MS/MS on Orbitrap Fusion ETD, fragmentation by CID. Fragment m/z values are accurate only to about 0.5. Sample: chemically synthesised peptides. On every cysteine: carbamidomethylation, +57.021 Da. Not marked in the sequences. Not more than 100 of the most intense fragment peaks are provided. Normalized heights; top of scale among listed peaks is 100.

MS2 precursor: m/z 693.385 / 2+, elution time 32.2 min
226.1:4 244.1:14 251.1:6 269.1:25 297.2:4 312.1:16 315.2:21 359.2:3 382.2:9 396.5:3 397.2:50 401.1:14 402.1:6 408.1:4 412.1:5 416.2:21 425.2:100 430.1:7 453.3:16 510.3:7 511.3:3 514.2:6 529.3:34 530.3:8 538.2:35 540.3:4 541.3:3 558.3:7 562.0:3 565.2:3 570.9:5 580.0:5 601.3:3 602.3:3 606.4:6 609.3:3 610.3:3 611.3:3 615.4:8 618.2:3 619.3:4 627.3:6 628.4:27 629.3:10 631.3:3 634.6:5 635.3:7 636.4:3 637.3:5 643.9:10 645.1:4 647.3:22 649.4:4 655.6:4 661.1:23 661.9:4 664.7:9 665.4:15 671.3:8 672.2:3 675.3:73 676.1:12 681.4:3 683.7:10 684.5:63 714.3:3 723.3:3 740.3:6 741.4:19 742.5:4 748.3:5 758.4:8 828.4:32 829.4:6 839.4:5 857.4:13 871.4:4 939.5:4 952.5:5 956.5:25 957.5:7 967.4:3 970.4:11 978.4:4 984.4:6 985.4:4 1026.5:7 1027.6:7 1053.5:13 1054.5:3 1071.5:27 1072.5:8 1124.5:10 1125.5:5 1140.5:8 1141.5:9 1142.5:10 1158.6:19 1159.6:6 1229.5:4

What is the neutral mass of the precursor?
The value is 1384.755 Da, the product of (m/z − 1.00728) and 2.

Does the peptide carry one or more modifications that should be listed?
Nope.

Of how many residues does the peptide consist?
It contains 14 residues.

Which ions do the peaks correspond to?
y2 = 244.1; y4 = 416.2; y5 = 529.3; y6 = 628.4; y7 = 741.4; y8 = 828.4; y9 = 956.5; y11 = 1158.6; y12 = 1229.5; y12++ = 615.4; b5 = 430.1; b6 = 558.3; b8 = 758.4; b9 = 857.4; b10 = 970.4; b12 = 1142.5; y2-H2O = 226.1; y7-H2O = 723.3; y9-NH3 = 939.5; y11-H2O = 1140.5; y11-NH3 = 1141.5; b5-H2O = 412.1; b7-H2O = 627.3; b8-H2O = 740.3; b9-H2O = 839.4; b10-H2O = 952.5; b12-H2O = 1124.5; y3 or b4 = 315.2; b11-H2O or y10-H2O = 1053.5; y10 or b11 = 1071.5; parent-H2O++ = 684.5; y5 M+1 = 530.3; y6 M+1 = 629.3; y7 M+1 = 742.5; y9 M+1 = 957.5; y11 M+1 = 1159.6

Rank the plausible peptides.
GVASDQSLVLTAPK (confident)

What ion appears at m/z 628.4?
For m/z 628.4, the assignment is y6: the last 6 residues (VLTAPK), charge 1+.